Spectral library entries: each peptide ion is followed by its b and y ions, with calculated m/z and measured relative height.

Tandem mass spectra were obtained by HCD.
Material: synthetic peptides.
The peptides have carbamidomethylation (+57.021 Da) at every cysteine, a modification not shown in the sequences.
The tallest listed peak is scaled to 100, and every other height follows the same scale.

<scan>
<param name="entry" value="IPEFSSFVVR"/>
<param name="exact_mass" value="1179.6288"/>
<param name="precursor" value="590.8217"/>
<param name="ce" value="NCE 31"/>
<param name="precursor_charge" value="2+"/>
<Mz>175.119 211.144 274.187 340.187 347.698 373.256 485.753 487.255 520.324 534.280 574.287 607.356 661.319 694.388 841.457 970.499 1006.524 1067.552</Mz>
<y>71 21 6 9 1 5 1 1 8 91 2 18 1 46 100 59 2 30</y>
<ann>"y(1)" "b(2)" "y(2)" "b(3)" "y(6)²⁺" "y(3)" "y(8)²⁺" "b(4)" "y(4)" "y(9)²⁺" "b(5)" "y(5)" "b(6)" "y(6)" "y(7)" "y(8)" "b(9)" "y(9)"</ann>
</scan>

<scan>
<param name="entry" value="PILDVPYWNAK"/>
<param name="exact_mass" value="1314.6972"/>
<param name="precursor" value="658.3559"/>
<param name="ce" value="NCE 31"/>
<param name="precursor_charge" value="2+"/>
<Mz>147.113 211.144 218.150 324.228 332.193 389.698 439.255 518.272 538.324 553.287 635.376 681.336 778.388 798.440 877.457 984.519 992.484 1105.568 1218.652</Mz>
<y>69 89 9 8 37 5 33 25 12 4 7 13 100 4 14 5 13 36 2</y>
<ann>"y(1)" "b(2)" "y(2)" "b(3)" "y(3)" "y(6)²⁺" "b(4)" "y(4)" "b(5)" "y(9)²⁺" "b(6)" "y(5)" "y(6)" "b(7)" "y(7)" "b(8)" "y(8)" "y(9)" "y(10)"</ann>
</scan>

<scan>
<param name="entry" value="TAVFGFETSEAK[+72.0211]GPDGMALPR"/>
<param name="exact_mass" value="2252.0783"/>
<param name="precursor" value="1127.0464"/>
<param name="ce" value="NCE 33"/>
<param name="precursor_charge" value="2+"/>
<Mz>173.092 175.119 272.172 385.256 419.229 456.293 644.355 856.435 913.456 1113.572 1184.609 1313.652 1400.684 1501.732 1630.774</Mz>
<y>43 68 58 14 14 14 58 24 100 37 42 17 39 48 20</y>
<ann>"b(2)" "y(1)" "y(2)" "y(3)" "b(4)" "y(4)" "y(6)" "y(8)" "y(9)" "y(10)" "y(11)" "y(12)" "y(13)" "y(14)" "y(15)"</ann>
</scan>

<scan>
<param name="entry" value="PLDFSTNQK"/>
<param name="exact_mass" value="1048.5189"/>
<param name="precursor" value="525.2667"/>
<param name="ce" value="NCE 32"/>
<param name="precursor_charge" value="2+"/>
<Mz>147.113 211.144 275.171 326.171 389.214 473.239 490.262 560.271 577.294 724.362 775.362 903.421 952.473</Mz>
<y>68 86 17 75 40 13 35 22 41 82 3 5 100</y>
<ann>"y(1)" "b(2)" "y(2)" "b(3)" "y(3)" "b(4)" "y(4)" "b(5)" "y(5)" "y(6)" "b(7)" "b(8)" "y(8)"</ann>
</scan>

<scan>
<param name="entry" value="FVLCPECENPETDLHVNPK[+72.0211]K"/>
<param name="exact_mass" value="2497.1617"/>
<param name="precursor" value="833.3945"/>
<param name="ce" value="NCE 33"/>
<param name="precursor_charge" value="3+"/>
<Mz>147.113 247.144 347.229 360.228 397.730 444.282 454.272 558.325 657.393 675.357 732.378 746.354 794.452 907.536 1022.563 1123.611 1252.653 1349.706 1463.749 1592.792</Mz>
<y>28 100 10 30 5 63 7 33 17 16 5 3 17 14 12 17 7 62 15 7</y>
<ann>"y(1)" "b(2)" "y(2)" "b(3)" "y(6)²⁺" "y(3)" "y(7)²⁺" "y(4)" "y(5)" "y(11)²⁺" "y(12)²⁺" "b(6)" "y(6)" "y(7)" "y(8)" "y(9)" "y(10)" "y(11)" "y(12)" "y(13)"</ann>
</scan>

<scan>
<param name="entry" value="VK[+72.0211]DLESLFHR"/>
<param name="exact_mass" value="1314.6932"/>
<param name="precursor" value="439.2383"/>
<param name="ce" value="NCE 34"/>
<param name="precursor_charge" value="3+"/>
<Mz>156.593 175.119 230.127 286.669 300.192 312.178 394.706 415.219 429.234 459.246 528.303 572.330 657.345 659.362 788.405 901.489 1016.516</Mz>
<y>4 61 11 4 16 45 3 51 19 100 9 27 7 67 40 17 19</y>
<ann>"y(2)²⁺" "y(1)" "y(3)²⁺" "y(4)²⁺" "b(2)" "y(2)" "y(6)²⁺" "b(3)" "b(7)²⁺" "y(3)" "b(4)" "y(4)" "b(5)" "y(5)" "y(6)" "y(7)" "y(8)"</ann>
</scan>

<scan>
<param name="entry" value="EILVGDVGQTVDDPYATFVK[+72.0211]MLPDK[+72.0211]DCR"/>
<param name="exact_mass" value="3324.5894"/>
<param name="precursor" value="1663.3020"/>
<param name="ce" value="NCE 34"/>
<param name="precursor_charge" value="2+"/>
<Mz>175.119 243.134 356.218 455.286 512.308 627.335 726.403 1012.531 1436.162</Mz>
<y>30 100 93 20 9 41 23 9 13</y>
<ann>"y(1)" "b(2)" "b(3)" "b(4)" "b(5)" "b(6)" "b(7)" "b(10)" "y(24)²⁺"</ann>
</scan>

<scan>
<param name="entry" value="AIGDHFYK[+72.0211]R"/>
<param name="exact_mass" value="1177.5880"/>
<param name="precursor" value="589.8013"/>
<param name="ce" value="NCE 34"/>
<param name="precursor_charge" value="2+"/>
<Mz>175.119 185.128 242.150 357.177 375.235 411.716 469.230 494.236 497.741 538.298 554.283 641.304 685.367 804.367 822.426 937.453 994.474 1004.484 1107.558</Mz>
<y>43 19 8 4 14 60 14 13 53 55 23 6 88 3 68 12 100 3 3</y>
<ann>"y(1)" "b(2)" "b(3)" "b(4)" "y(2)" "y(5)²⁺" "y(6)²⁺" "b(5)" "y(7)²⁺" "y(3)" "y(8)²⁺" "b(6)" "y(4)" "b(7)" "y(5)" "y(6)" "y(7)" "b(8)" "y(8)"</ann>
</scan>

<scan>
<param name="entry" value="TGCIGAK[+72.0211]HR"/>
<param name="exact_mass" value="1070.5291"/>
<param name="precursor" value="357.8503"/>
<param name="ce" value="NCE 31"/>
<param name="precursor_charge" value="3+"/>
<Mz>156.593 159.076 175.119 256.651 292.169 312.178 320.680 377.222 380.687 485.748 512.294 583.331 640.353 753.437 970.489</Mz>
<y>2 22 20 5 5 19 33 35 1 17 19 11 100 24 1</y>
<ann>"y(2)²⁺" "b(2)" "y(1)" "y(3)²⁺" "y(4)²⁺" "y(2)" "y(5)²⁺" "y(6)²⁺" "b(7)²⁺" "y(8)²⁺" "y(3)" "y(4)" "y(5)" "y(6)" "y(8)"</ann>
</scan>

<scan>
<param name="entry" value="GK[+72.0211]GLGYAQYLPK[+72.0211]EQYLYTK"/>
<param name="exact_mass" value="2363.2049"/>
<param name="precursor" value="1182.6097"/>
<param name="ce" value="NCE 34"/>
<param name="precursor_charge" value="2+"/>
<Mz>147.113 248.160 258.145 315.166 411.224 428.250 485.272 524.308 687.371 815.430 944.472 1010.494 1241.641 1354.725 1517.789 1716.884 1936.969</Mz>
<y>12 22 29 70 29 11 8 13 19 10 15 7 100 32 9 14 6</y>
<ann>"y(1)" "y(2)" "b(2)" "b(3)" "y(3)" "b(4)" "b(5)" "y(4)" "y(5)" "y(6)" "y(7)" "b(9)" "y(9)" "y(10)" "y(11)" "y(13)" "y(15)"</ann>
</scan>

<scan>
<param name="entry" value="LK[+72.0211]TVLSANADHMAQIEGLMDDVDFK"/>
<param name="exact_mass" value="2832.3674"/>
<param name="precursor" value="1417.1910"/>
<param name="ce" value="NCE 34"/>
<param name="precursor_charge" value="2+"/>
<Mz>147.113 294.181 314.207 409.208 415.255 508.277 623.304 738.330 869.371 1039.476 1168.519 1222.643 1424.720</Mz>
<y>49 98 100 60 68 44 48 21 27 43 24 23 17</y>
<ann>"y(1)" "y(2)" "b(2)" "y(3)" "b(3)" "y(4)" "y(5)" "y(6)" "y(7)" "y(9)" "y(10)" "b(11)" "b(13)"</ann>
</scan>